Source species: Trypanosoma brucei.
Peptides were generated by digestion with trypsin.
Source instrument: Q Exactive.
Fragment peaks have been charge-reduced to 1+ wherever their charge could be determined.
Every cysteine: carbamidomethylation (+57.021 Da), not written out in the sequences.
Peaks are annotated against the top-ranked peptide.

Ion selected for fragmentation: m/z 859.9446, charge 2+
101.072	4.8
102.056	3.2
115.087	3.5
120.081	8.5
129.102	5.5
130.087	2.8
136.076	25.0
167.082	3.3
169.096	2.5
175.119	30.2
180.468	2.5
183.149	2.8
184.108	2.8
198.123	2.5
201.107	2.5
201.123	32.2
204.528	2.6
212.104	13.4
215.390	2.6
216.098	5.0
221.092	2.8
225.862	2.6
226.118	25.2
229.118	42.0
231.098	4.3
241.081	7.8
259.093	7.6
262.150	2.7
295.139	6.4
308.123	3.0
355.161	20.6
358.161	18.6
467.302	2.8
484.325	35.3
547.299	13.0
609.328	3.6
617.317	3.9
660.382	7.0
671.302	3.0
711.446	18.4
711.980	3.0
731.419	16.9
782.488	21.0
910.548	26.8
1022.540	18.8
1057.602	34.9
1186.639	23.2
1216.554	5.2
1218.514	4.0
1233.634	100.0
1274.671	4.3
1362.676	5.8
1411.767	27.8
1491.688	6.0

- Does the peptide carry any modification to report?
  No, none to report.

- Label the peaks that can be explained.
  - y(1) +R, 175.119
- y(4) +PVI, 484.325
- y(6) +NL, 711.446
- y(7) +A, 782.488
- y(8) +Q, 910.548
- y(9) +F, 1057.602
- y(10) +E, 1186.639
- y(12) +PQ, 1411.767
- b(2) +YG, 221.092
- b(3) +S, 308.123
- y(4)-NH3, 467.302
- internal PQE, 355.161
- immonium Q, 101.072
- immonium E, 102.056
- immonium F, 120.081
- immonium Y, 136.076

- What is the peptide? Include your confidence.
  1. YGSPQEFQANLPVIR	very strong

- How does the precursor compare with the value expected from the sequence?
  Compared with the calculated m/z (859.9467), the error amounts to -2.4 ppm.

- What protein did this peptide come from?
  Peptidase, putative (Tb08.10K10.800, Q57YQ9), residues 1046 to 1060.

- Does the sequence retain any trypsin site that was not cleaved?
  Missed cleavages: none.

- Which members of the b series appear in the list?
  b2 and b3.